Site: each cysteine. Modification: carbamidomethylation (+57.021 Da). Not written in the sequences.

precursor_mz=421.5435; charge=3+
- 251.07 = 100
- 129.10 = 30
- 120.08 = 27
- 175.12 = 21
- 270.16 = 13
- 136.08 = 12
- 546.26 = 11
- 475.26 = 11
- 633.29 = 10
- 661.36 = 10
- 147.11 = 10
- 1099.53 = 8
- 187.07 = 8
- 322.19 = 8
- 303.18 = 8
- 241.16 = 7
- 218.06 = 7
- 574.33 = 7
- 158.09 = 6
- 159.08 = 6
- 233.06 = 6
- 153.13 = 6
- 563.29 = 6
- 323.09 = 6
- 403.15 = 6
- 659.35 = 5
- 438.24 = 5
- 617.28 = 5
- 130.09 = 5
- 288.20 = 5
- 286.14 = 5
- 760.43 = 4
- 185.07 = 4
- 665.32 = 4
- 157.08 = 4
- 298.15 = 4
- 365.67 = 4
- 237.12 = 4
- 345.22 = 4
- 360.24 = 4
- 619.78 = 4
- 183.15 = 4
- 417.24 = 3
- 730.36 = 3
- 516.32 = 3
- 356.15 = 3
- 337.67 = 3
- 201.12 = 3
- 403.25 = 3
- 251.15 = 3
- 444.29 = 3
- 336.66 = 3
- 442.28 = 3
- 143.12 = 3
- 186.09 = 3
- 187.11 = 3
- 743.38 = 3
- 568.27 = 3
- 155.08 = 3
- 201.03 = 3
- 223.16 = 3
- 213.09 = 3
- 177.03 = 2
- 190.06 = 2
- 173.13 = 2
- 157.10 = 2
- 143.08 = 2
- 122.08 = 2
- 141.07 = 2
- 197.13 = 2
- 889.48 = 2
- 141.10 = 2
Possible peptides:
1. GCVGEVSVN[Deamidated]GKR (90%)
PTMs: deamidation on N9
Chemical formula: C50H87N17O19S
Monoisotopic mass: 1261.6085 Da
Explained intensity: 15%
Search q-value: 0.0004
Source protein: Basement membrane-specific heparan sulfate proteoglycan core protein (HSPG2, P98160)
Residues: 4075-4086
Order not fixed by the main ion series: G1-C2, V3-G4, G10-K11
Assignments: 158.09 is y1-NH3, 175.12 is y1, 190.06 is a2, 218.06 is b2, 360.24 is y3, 475.26 is y4, 574.33 is y5, 661.36 is y6, 760.43 is y7, 889.48 is y8

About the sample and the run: Sampled organism(s): Homo sapiens. Peptides were generated by digestion with trypsin.